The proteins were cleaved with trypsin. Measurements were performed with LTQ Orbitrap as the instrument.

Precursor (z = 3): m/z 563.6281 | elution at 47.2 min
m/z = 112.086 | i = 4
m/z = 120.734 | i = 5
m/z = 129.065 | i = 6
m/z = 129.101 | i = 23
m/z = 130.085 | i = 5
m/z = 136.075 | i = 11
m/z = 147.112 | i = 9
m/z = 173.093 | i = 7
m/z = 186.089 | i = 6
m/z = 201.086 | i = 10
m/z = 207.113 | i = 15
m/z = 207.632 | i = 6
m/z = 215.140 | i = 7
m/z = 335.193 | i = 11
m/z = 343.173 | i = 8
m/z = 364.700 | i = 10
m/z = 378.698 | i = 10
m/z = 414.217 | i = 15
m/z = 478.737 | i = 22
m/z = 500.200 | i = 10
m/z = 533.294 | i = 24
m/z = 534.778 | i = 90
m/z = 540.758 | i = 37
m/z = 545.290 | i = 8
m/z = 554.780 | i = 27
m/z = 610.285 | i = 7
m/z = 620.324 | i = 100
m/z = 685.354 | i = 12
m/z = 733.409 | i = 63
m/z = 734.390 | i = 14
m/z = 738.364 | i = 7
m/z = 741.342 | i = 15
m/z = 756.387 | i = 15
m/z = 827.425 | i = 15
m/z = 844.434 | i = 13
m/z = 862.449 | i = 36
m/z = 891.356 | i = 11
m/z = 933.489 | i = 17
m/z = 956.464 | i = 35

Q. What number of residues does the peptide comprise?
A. It has 16 residues.

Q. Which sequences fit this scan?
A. KKPSDEAAEISGTVEK
Probability correct: 99%

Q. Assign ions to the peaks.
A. 129.101: b2++, 130.085: y1-NH3, 147.112: y1, 173.093: internal-EA-CO, 201.086: internal-EA, 378.698: b7++, 414.217: b8++, 478.737: b9++, 500.200: internal-PSDEA, 533.294: y5, 620.324: y6, 685.354: b6, 733.409: y7, 756.387: b7, 827.425: b8, 844.434: y8-H2O, 862.449: y8, 933.489: y9, 956.464: b9

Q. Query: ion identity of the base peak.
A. m/z 620.324: y6, the last 6 residues (SGTVEK), charge 1+.

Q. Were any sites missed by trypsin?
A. missed=1; after K1.